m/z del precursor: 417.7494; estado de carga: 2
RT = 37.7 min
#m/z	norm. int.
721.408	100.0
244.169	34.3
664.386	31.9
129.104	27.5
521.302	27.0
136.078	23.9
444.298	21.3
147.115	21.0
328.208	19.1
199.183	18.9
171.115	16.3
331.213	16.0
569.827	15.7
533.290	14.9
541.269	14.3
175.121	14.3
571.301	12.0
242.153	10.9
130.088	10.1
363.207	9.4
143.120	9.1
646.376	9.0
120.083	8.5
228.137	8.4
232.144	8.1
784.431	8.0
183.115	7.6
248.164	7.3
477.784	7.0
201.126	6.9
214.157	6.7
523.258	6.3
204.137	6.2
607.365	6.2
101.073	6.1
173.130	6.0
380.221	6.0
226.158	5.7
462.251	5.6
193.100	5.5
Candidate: IGGYIVGR 0.99
Molecular formula: C38H63N11O10
Monoisotopic mass: 833.4759 Da
Mass error: +9.9 ppm
Explained intensity: 43%
Protein's organism: Carnobacterium maltaromaticum
Precursor neutral mass: 833.484 Da
Order not fixed by the main ion series: none
Peak labels: y1 +R 175.121, y2 +G 232.144, y3 +V 331.213, y4 +I 444.298, y5 +Y 607.365, y6 +G 664.386, y7 +G 721.408, b2 +IG 171.115, b3 +G 228.137, a2 143.120, imm Y 136.078

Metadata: Experimental condition: material: bacterial cells; medium: meat simulation medium; time: exponential growth phase. Enzymatic digestion was performed using trypsin. The measurements used Q Exactive HF-X as the mass spectrometer and HCD for fragmentation.